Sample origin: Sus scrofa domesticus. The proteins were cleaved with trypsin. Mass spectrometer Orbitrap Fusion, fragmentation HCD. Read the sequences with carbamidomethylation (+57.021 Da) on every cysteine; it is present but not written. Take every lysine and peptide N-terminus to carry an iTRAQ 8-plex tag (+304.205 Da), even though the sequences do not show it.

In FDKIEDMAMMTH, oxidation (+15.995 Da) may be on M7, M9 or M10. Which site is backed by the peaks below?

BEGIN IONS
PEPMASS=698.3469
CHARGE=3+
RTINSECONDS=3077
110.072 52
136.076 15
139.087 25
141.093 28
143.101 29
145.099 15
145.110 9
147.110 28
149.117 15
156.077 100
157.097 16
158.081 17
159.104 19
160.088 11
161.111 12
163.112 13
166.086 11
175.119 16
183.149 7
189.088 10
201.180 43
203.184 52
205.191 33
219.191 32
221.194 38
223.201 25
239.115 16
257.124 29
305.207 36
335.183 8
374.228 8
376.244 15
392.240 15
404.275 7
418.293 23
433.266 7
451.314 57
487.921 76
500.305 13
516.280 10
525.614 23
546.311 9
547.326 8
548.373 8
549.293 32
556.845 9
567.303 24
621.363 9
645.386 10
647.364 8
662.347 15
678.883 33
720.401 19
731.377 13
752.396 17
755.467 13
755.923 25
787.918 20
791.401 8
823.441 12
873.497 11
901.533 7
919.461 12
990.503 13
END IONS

With the modification on M7 there is a fit to b7++ at 752.396 and b8++ at 787.918; with it on M9 there is not. The observation of b7++ at 752.396 and b8++ at 787.918 is consistent with M7 and inconsistent with M10. The site is M7, that is, FDKIEDM[Oxidation]AMMTH.

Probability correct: 98%
Annotated peaks: 110.07 imm(H) | 156.08 y1 | 239.12 y2-H2O | 257.12 y2 | 500.31 b3++ | 549.29 b2-H2O | 556.85 b4++ | 567.30 b2 | 621.36 b5++ | 678.88 b6++ | 752.40 b7++ | 787.92 b8++